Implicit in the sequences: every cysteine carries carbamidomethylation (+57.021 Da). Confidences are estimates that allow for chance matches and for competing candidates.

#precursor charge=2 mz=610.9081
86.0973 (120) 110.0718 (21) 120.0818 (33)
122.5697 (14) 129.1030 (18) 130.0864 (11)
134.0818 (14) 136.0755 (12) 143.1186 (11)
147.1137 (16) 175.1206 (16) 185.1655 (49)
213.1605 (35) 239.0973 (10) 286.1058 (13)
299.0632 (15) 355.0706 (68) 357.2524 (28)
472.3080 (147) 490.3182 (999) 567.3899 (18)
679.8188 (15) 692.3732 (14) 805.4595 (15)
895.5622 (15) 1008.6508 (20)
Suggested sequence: LVLSLQPIPLK
Certainty: 0.99
Calculated monoisotopic mass: 1219.7904 Da
Mass error: +9.2 ppm
Intensity explained: 19%
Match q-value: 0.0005
Source protein: DNA repair protein complementing XP-C cells (XPC, Q01831)
Species: Homo sapiens
Order not shown by the fragments: L1-V2, S4-Q6, P7-I8, P9-L10
Peak annotations: immonium L/I (86.0973); y1-H2O (129.1030); y1-NH3 (130.0864); y1 (147.1137); a2 (185.1655); b2 (213.1605); y3 (357.2524); y5 (567.3899); y8 (895.5622); y9 (1008.6508)

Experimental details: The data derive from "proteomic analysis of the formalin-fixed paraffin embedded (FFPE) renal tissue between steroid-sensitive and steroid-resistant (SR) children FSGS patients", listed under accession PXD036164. Sample species: Homo sapiens. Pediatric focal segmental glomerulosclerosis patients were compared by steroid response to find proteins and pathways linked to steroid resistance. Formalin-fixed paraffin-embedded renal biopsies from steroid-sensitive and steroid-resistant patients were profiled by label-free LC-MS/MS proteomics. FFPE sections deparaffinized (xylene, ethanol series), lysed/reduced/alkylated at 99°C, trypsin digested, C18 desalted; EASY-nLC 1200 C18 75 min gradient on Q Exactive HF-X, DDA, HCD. Experimental condition: material: kidney biopsy, formalin-fixed paraffin-embedded; clinical group: focal segmental glomerulosclerosis (children). Protein digestion was performed with trypsin. Fragmentation mode: HCD.